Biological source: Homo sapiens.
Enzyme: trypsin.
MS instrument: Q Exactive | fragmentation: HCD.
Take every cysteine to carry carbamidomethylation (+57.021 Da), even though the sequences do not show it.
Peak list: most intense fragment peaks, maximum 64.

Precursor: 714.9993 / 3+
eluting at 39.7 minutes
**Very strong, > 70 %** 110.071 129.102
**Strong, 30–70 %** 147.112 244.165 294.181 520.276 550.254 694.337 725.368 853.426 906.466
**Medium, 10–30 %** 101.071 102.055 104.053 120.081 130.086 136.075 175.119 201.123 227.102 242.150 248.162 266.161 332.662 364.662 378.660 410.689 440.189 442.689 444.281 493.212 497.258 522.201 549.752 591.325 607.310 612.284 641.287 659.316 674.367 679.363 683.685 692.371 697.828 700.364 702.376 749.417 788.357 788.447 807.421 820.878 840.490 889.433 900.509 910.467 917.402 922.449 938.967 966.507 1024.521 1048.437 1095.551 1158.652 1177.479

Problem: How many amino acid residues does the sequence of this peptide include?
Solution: A total of 18 residues.

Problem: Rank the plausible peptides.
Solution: KMEGDLNEMEIQLN[Deamidated]HANR (highly likely, 95%)

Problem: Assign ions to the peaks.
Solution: Imm-Q at 101.071, Imm-E at 102.055, Imm-M at 104.053, Imm-H at 110.071, y1+ at 175.119, y4+ at 497.258, y5+ at 612.284, y6+ at 725.368, b7+ at 788.357, y7+ at 853.426, b8+ at 917.402, y8+ at 966.507, b9+ at 1048.437, y9+ at 1095.551, b10+ at 1177.479

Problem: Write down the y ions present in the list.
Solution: y1, y4, y5, y6, y7, y8 and y9.